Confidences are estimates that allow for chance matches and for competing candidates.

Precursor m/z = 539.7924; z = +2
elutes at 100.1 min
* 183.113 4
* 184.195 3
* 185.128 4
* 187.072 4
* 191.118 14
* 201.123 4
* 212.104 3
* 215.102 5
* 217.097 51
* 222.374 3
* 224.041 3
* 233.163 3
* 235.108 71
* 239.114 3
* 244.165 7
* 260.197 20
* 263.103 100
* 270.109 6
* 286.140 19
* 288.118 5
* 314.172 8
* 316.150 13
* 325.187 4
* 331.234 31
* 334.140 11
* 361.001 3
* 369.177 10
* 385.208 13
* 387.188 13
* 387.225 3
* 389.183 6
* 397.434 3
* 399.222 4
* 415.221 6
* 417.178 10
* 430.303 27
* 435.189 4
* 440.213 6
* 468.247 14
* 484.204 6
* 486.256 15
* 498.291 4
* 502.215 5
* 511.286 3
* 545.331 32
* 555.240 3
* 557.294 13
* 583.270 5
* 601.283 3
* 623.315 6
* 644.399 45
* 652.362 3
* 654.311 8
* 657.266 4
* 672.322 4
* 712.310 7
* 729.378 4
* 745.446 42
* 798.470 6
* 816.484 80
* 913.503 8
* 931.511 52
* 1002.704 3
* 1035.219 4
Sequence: FDATVDVAIK [99%]
Mods: none; Chemical formula: C49H79N11O16; Calculated mass: 1077.5706 Da; Backbone bonds with an ion: 8 of 9; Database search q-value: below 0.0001; Taxon: Chlorobaculum tepidum; Measured neutral mass: 1077.570 Da; Order not shown by the fragments: I9-K10
Annotated peaks:
* 263.103 = b2
* 816.484 = y8
* 235.108 = a2
* 931.511 = y9
* 644.399 = y6
* 745.446 = y7
* 545.331 = y5
* 331.234 = y3
* 430.303 = y4
* 260.197 = y2
* 286.140 = internal DVA
* 387.188 = internal DATV
* 316.150 = internal TVD
* 385.208 = internal VDVA
* 334.140 = b3
* 417.178 = b4-H2O
* 314.172 = internal VDV
* 913.503 = y9-H2O
* 270.109 = internal DAT-H2O
* 415.221 = internal TVDV
* 798.470 = y8-H2O
* 215.102 = internal VD
* 288.118 = internal DAT
* 201.123 = internal TV
* 183.113 = internal TV-H2O
* 185.128 = internal AI
* 187.072 = internal DA
* 435.189 = b4
* 399.222 = internal DVAI

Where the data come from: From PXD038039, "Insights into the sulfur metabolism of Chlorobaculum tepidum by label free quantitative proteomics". This sample is of Chlorobaculum tepidum TLS origin. Sample conditions: material: whole cell lysate; time: 20 hours post incubation. The protein sample was treated with trypsin for digestion. Fragmentation type: HCD.